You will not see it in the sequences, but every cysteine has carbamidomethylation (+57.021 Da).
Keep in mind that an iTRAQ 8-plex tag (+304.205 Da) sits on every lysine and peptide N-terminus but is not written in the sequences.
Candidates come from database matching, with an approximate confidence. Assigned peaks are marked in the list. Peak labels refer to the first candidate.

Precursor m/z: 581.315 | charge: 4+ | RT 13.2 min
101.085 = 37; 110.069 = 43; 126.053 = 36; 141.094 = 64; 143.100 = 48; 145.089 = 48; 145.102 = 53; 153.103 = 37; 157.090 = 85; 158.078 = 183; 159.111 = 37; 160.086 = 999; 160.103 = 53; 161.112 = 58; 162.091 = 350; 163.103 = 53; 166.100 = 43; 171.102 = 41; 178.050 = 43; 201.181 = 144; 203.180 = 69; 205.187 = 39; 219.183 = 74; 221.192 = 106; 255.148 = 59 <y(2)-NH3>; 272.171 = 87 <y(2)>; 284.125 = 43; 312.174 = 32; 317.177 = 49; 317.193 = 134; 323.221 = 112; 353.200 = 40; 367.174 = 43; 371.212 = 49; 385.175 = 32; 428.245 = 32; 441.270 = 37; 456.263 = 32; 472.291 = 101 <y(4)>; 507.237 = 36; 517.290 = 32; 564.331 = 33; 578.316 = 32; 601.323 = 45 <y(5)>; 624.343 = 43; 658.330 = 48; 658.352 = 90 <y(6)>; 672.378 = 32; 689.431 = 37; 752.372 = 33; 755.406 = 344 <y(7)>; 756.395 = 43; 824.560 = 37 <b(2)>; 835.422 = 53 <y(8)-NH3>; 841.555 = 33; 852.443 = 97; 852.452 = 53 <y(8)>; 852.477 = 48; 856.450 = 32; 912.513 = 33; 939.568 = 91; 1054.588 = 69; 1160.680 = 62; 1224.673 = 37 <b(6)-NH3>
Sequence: KSNDTSQTPPGETVPR [probable, 90%]
Mods: only the fixed ones
Molecular formula: C84[13C]14H164N28[15N]2O34
Matched intensity: 18%
Backbone bonds with an ion: 7 of 15
Protein match: Calpastatin (Cast, P51125)
Residues: 472-487
Protein's organism: Mus musculus
Precursor neutral mass: 2321.231 Da
Order not shown by the fragments: K1-S2, N3-T8, T13-V14, P15-R16

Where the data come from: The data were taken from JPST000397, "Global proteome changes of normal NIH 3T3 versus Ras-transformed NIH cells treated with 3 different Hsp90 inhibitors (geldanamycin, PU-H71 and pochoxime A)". The sample was obtained from Mus musculus. Recorded for this sample: material: cultured fibroblast cells; time: 24 h treatment; medium: DMEM with 10% fetal bovine serum; mixed in run: normal NIH-3T3 and Ras-transformed NIH-3T3 cells treated with vehicle (DMSO), geldanamycin, PU-H71 or pochoxime A. Protease used: trypsin. The instrument used was TripleTOF 5600.